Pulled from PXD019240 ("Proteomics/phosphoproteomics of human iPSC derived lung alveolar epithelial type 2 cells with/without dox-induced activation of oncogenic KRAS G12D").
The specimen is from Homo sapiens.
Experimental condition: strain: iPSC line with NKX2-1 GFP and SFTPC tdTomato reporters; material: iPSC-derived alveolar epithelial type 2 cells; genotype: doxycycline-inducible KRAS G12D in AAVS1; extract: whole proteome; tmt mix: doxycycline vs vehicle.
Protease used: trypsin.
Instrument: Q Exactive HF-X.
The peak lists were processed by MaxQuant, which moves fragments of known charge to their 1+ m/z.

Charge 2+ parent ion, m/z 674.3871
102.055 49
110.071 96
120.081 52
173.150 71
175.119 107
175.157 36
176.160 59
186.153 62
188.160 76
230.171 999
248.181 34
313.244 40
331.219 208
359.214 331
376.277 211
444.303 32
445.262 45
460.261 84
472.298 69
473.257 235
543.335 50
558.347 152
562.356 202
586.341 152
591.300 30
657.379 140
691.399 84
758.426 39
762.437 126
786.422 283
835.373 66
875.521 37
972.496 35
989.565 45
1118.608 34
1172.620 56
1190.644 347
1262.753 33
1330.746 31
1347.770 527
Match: [TMT6plex]-ENIAEWK[TMT6plex]
Estimated confidence: 0.99
Modified residues: a TMT 6/10/11-plex tag on the N-terminus and a TMT 6/10/11-plex tag on K7 | Chemical formula: C56[13C]8H100N12[15N]2O17 | Cleavages seen: 6 of 6 | Protein match: Ribose-phosphate pyrophosphokinase 2 (PRPS2, P11908) | Species: Homo sapiens | Neutral mass: 1346.760 Da
Ions assigned: 230.171 is whole tag | 1347.770 is prec | 359.214 is b1 | 786.422 is b5 | 473.257 is b2 | 376.277 is y1 | 331.219 is a1 | 562.356 is y2 | 558.347 is a3 | 586.341 is b3 | 657.379 is b4 | 762.437 is y4 | 691.399 is y3 | 102.055 is E immonium | 989.565 is y6 | 445.262 is a2 | 758.426 is a5 | 875.521 is y5 | 972.496 is b6